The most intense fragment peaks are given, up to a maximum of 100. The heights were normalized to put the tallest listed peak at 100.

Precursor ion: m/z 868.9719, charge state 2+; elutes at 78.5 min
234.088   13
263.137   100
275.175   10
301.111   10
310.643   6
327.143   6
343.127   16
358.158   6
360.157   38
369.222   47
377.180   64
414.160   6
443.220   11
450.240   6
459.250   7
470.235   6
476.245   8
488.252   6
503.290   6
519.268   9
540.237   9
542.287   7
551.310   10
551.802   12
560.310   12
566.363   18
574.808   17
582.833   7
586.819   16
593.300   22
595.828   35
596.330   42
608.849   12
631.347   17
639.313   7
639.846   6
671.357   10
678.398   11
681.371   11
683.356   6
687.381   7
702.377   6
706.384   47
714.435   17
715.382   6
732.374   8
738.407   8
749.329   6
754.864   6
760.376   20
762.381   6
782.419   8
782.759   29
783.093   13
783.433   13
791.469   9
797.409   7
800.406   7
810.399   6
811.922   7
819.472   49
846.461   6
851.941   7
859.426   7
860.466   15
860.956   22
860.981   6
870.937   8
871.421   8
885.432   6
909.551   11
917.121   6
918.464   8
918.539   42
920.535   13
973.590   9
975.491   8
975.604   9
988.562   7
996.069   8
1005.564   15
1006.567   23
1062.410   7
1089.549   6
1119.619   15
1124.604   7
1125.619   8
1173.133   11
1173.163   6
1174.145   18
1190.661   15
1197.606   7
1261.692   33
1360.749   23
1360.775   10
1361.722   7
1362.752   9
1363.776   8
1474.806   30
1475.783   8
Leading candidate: LHGGIDILVSNAAVNPF
Reliability: 0.99
Alternatives: none found
Elemental formula: C79H125N21O23
Theoretical neutral mass: 1735.9257 Da
Mass error: +2.0 ppm
Intensity explained: 48%
Cleavages seen: 10 of 16
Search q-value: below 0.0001
Cleavage: one end was not made by the enzyme
Fragment ions: 263.14 [y2]; 377.18 [y3]; 819.47 [b8]; 706.38 [b7]; 918.54 [b9]; 596.33 [b12++ iso1]; 360.16 [y3-NH3]; 595.83 [b12++]; 1261.69 [b13]; 1474.81 [b15]; 1360.75 [b14]; 593.30 [b6]; 631.35 [b13++]; 586.82 [b12-H2O++]; 1005.56 [b10]; 1190.66 [b12]; 860.47 [precursor-NH3++]; 1119.62 [b11]; 551.80 [b11-NH3++]; 560.31 [b11++]; 551.31 [b11-H2O++]; 732.37 [y7]; 476.25 [y4]; 918.46 [y9]; 503.29 [b10++]

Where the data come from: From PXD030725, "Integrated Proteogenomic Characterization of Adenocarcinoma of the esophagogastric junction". The biological source of the sample is Homo sapiens. Conditions of this sample: material: esophagogastric junction tissue. The digesting enzyme was trypsin. Mass spectrometer used: autoflex.